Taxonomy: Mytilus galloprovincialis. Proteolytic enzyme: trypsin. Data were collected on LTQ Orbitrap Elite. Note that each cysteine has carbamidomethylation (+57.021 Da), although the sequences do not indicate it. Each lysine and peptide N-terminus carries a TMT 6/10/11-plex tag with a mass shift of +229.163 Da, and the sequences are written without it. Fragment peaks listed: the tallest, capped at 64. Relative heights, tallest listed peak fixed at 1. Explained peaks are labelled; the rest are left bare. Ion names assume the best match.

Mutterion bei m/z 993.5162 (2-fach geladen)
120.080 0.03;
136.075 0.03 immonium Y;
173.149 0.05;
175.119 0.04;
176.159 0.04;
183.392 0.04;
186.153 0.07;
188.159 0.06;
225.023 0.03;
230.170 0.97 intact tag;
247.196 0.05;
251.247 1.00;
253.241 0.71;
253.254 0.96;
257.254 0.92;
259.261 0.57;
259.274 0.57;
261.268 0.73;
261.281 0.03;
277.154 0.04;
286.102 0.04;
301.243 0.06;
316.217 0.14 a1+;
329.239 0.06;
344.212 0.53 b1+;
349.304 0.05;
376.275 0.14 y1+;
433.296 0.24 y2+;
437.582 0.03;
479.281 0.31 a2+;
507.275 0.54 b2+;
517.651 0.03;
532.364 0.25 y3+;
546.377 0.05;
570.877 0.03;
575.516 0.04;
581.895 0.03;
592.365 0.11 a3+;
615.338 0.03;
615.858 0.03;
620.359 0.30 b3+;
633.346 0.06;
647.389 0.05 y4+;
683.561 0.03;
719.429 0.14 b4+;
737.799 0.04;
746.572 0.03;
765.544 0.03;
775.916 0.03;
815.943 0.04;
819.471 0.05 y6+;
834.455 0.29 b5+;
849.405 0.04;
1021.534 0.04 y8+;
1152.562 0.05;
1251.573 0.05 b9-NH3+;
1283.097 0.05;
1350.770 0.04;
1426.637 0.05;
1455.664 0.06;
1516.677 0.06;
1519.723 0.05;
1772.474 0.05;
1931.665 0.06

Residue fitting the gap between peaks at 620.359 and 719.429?
Taking the difference yields 99.070, in agreement with valine (V), residue mass 99.068.

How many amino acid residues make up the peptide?
Its length is 14 residues.

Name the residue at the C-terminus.
Lysine (K)

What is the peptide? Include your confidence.
1. NYLVDMDSTADVGK, 99%